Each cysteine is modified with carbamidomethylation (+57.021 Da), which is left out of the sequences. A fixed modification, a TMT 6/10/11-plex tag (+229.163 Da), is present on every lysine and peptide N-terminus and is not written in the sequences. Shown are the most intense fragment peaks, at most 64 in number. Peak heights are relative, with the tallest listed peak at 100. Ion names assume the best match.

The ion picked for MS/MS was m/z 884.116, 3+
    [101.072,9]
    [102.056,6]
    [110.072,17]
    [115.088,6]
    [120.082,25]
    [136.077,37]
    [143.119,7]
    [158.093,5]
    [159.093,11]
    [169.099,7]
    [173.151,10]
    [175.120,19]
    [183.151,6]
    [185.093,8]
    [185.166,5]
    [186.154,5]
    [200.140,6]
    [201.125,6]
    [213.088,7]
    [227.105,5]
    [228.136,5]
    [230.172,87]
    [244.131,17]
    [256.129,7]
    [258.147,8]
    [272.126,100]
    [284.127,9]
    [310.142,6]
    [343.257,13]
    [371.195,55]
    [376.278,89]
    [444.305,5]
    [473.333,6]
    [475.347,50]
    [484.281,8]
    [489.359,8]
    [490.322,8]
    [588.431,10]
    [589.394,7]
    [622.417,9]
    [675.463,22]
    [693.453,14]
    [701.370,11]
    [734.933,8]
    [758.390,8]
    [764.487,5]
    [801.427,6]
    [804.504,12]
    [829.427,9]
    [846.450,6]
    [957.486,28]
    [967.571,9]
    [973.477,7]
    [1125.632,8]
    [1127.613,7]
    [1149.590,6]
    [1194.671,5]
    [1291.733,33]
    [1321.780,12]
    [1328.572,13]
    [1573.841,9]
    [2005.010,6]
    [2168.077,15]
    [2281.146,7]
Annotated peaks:
376.278  y1 +K
475.347  y2 +V
622.417  y3 +F
693.453  y4 +A
764.487  y5 +A
1194.671  y9
1291.733  y10 +P
343.257  b1 +L
701.370  b4 +END
758.390  b5 +G
829.427  b6 +A
957.486  b7 +Q
444.305  a2
256.129  GTP internal
284.127  PDA internal
310.142  PPD internal
101.072  imm Q
102.056  imm E
120.082  imm F
230.172  intact tag
Putative peptide: LENDGAQPM(+15.99)GTPPDAFAAFVK
Probability: 75%
Also possible: LENDGAQP(+15.99)MGTPPDAFAAFVK (15%)
The doubt is over which residue is modified.
Source protein: Probable extra-cytoplasmic solute receptor (H16_B0053, Q0K565)
Protein positions: 308-328
Species: Cupriavidus necator

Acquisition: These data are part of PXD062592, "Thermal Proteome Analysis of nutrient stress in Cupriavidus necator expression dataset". Species sampled: Cupriavidus necator H16. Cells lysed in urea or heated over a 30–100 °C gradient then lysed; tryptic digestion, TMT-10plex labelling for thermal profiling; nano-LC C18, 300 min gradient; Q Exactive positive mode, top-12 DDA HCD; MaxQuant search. The sample: strain: H16; material: cells. The peptides result from digestion with trypsin. Tandem mass spectra were obtained on Q Exactive. Peaks come from MaxQuant's processed lists, in which most multiply charged fragments are given as 1+.